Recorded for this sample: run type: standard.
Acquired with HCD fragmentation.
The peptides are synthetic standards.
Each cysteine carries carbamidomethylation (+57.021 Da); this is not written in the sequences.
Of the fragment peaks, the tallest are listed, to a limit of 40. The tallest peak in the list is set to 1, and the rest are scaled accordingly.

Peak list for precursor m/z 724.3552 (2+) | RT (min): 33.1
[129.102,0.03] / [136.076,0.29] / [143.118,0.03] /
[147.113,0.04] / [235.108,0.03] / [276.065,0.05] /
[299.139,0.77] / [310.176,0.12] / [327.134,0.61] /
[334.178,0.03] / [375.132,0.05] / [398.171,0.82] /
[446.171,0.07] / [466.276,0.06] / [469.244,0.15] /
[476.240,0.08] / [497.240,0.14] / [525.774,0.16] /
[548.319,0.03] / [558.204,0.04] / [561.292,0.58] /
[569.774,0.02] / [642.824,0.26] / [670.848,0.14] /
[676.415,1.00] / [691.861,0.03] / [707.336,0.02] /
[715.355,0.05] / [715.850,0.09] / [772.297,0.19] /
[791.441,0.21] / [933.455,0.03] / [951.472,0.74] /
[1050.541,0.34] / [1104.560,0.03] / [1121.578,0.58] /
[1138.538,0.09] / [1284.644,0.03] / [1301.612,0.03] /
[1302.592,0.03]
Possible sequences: {"YYAVCDPLRYK": 0.99}
Mods: only the fixed ones; Formula: C67H98N16O18S; Monoisotopic mass: 1446.6966 Da; Precursor mass error: -0.5 ppm; Observed mass: 1446.696 Da; Order not shown by the fragments: P7-L8
Fragment ions:
676.415,y5+
398.171,b3+
299.139,a2+
951.472,y7+
327.134,b2+
1121.578,y9+
561.292,y9++
1050.541,y8+
136.076,imm(Y)
642.824,y10++
791.441,y6+
772.297,b6+
525.774,y8++
469.244,a4+
497.240,b4+
310.176,y2+
1138.538,b9+
715.850,precursor-H2O++ isotope
476.240,y7++
446.171,int AVCD
466.276,y3+
715.355,precursor-H2O++
375.132,int VCD
276.065,int CD
147.113,y1+
334.178,int YAV
129.102,y1-H2O+
1284.644,y10+
235.108,int YA
933.455,y7-H2O+
1104.560,y9-NH3+
569.774,b9++